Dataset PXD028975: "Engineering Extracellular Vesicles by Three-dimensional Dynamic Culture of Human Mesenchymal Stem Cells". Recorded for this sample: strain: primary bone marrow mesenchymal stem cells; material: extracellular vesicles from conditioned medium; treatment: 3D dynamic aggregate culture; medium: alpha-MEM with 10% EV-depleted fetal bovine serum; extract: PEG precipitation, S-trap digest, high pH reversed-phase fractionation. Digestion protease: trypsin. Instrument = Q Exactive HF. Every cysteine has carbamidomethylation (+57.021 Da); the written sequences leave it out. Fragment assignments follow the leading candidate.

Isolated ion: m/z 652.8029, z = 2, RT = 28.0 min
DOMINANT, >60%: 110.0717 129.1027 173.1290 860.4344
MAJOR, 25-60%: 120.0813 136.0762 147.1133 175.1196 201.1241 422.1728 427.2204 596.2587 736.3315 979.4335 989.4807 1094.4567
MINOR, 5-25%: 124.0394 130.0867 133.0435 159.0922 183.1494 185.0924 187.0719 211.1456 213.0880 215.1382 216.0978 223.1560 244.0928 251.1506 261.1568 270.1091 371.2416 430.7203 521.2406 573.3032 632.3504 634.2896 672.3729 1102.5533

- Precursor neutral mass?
  1303.591 Da, i.e. (m/z − 1.00728) × 2.

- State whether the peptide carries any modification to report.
  No, there is none to report.

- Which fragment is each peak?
  129.1027 = y1-H2O; 130.0867 = y1-NH3; 133.0435 = Imm-C(cam); 147.1133 = y1; 159.0922 = Imm-W; 183.1494 = a2; 211.1456 = b2; 270.1091 = internal PDG; 422.1728 = y3; 521.2406 = y4; 596.2587 = y10^2; 736.3315 = y6; 979.4335 = y8; 1094.4567 = y9

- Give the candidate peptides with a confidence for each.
  LPDGWSQVCDK
Conf.: secure

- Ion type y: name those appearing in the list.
  y1, y3, y4, y6, y8, y9 and y10.

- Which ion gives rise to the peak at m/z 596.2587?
  The m/z 596.2587 peak is y10^2, meaning the last 10 residues (PDGWSQVCDK), charge 2+.

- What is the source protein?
  Lysyl oxidase homolog 3 (LOXL3, P58215), residues 193 to 203.